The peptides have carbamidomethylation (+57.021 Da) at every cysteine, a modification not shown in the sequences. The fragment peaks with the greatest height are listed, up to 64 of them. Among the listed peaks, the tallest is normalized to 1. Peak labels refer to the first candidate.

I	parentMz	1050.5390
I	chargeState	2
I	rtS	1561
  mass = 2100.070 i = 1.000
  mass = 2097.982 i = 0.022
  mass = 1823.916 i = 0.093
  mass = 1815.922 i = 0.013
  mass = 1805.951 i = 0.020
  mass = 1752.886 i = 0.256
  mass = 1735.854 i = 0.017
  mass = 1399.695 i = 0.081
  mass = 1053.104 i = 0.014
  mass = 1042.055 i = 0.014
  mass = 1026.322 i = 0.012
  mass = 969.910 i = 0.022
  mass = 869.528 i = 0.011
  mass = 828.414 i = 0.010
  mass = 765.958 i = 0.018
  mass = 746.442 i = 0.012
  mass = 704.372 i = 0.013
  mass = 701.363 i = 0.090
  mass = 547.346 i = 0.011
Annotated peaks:
y5 547.346
y7 +AQ 746.442
y16++ 828.414
y17 +P 1752.886
y18 +A 1823.916
b6 701.363
parent 2100.070
Suggested sequence: YLAPQQPPTADGDAQLSSIK, highly likely
Mods: none
Precursor error: +4.7 ppm
Matched intensity: 85%
Bond coverage: 6 of 19
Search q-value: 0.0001

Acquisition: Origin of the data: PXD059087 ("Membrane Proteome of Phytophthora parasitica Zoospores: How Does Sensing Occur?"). Sample species: Phytophthora nicotianae. Experimental condition: material: zoospore flagella membrane fraction; time: zoospore stage; medium: V8 liquid medium, then 2% water agar for 7 days, zoospores released in water; extract: membrane-enriched (Mem-PER), SDS-PAGE gel band in-gel tryptic digest. Digested with trypsin. Recorded on timsTOF Pro.